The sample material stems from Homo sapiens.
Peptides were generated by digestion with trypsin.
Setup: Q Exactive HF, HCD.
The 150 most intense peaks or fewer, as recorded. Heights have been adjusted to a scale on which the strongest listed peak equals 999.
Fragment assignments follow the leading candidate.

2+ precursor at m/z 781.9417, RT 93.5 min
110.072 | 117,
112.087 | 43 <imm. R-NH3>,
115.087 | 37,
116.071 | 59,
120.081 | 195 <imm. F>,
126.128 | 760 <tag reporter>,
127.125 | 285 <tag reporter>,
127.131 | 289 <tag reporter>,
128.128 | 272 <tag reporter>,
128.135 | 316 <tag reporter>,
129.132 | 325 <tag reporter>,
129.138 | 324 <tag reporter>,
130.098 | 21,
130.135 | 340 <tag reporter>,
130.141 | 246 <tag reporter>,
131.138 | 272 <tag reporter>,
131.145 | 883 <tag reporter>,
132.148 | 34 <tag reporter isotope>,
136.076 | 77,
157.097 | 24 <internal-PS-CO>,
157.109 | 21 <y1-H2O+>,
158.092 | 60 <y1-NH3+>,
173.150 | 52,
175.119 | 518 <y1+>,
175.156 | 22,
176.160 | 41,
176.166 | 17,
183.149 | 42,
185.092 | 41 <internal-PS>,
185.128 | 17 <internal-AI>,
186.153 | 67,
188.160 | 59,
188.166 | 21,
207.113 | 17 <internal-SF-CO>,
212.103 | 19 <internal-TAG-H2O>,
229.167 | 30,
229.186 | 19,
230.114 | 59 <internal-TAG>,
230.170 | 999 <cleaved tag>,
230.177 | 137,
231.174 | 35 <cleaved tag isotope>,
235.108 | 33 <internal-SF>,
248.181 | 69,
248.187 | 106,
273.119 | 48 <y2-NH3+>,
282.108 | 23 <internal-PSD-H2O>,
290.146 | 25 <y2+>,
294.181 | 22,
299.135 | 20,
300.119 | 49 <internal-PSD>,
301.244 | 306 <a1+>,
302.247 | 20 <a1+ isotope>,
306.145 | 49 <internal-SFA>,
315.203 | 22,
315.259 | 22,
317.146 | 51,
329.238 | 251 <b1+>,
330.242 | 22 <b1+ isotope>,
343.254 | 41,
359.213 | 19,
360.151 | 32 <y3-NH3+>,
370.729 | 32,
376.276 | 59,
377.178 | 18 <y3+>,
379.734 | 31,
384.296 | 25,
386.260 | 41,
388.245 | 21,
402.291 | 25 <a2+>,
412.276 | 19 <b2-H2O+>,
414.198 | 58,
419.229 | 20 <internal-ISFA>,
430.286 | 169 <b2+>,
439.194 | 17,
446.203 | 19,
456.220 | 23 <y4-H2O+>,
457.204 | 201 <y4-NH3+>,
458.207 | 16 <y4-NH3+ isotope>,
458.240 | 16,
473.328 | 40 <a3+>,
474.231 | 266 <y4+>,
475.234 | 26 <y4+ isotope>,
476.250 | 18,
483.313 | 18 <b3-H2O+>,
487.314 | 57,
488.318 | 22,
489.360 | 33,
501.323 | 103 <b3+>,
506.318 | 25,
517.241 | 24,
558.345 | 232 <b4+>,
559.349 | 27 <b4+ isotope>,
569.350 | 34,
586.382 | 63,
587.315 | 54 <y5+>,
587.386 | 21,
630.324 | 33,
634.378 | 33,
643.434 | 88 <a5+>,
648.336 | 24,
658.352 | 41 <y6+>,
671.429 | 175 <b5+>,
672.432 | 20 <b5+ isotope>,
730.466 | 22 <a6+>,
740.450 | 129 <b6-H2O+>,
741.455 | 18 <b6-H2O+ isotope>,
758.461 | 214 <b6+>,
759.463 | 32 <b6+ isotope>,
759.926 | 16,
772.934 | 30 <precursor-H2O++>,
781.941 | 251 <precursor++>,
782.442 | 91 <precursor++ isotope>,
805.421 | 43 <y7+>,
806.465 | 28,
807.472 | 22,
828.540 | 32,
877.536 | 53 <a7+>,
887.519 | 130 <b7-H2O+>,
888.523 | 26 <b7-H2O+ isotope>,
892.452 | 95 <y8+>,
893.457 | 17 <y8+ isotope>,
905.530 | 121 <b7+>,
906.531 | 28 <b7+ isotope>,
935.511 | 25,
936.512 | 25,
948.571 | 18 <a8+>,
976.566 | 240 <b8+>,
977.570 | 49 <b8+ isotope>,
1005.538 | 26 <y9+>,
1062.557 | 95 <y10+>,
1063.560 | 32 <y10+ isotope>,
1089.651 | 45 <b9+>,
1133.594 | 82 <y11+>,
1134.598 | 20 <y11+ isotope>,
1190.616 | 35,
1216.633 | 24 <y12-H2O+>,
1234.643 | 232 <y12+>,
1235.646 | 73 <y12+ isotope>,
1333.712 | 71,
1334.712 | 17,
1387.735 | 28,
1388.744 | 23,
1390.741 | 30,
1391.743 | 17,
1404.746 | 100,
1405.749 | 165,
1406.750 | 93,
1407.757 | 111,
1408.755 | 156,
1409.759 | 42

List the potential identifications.
(+229.16)-VTAGISFAIPSDR
Estimated probability: 99%